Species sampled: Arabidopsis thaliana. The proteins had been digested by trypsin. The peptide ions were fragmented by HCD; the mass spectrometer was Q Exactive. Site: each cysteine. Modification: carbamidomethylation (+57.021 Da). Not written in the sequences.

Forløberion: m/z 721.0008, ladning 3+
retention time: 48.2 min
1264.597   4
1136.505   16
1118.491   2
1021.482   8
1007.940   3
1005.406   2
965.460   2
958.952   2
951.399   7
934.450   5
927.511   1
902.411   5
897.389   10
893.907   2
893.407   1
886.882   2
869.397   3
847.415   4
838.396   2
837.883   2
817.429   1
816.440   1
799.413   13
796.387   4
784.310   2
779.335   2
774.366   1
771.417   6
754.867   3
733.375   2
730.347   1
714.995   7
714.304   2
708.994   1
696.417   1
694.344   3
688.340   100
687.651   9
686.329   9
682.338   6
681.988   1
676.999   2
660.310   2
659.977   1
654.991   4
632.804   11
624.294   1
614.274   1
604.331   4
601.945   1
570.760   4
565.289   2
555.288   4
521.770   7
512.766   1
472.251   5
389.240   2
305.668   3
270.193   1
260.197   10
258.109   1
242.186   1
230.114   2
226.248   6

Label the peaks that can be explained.
260.197 -> y2+, 389.240 -> y3+, 604.331 -> y5+, 733.375 -> y6+, 847.415 -> y7+, 934.450 -> y8+, 1021.482 -> y9+, 1136.505 -> y10+, 1264.597 -> y11+, 632.804 -> y11++, 754.867 -> y13++, 270.193 -> b2+, 472.251 -> b4+, 784.310 -> b6+, 897.389 -> b7+, 570.760 -> b9++, 614.274 -> b10++, 779.335 -> b13++, 886.882 -> b15++, 951.399 -> b16++, 1007.940 -> b17++, 242.186 -> y2-H2O+, 1118.491 -> y10-H2O+, 624.294 -> y11-NH3++, 796.387 -> y14-H3PO4++, 555.288 -> b5-H3PO4+, 686.329 -> b6-H3PO4+, 799.413 -> b7-H3PO4+, 927.511 -> b8-H3PO4+, 521.770 -> b9-H3PO4++, 565.289 -> b10-H3PO4++, 730.347 -> b13-H3PO4++, 902.411 -> b16-H3PO4++, 958.952 -> b17-H3PO4++, 869.397 -> a7+, 688.340 -> p-H3PO4+++, 714.995 -> p-H2O+++, 230.114 -> internal QE-CO, 258.109 -> internal QE

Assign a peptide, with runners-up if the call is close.
LRSDT(ph)MIKDSSNESQEIK
Probability correct: 98%

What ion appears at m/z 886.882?
The annotation at m/z 886.882 is b15++, which stands for the first 15 residues (LRSDTMIKDSSNESQ), charge 2+.

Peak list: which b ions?
b2, b4, b6, b7, b9, b10, b13, b15, b16 and b17.

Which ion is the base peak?
m/z 688.340, ion p-H3PO4+++, the whole peptide after loss of phosphoric acid.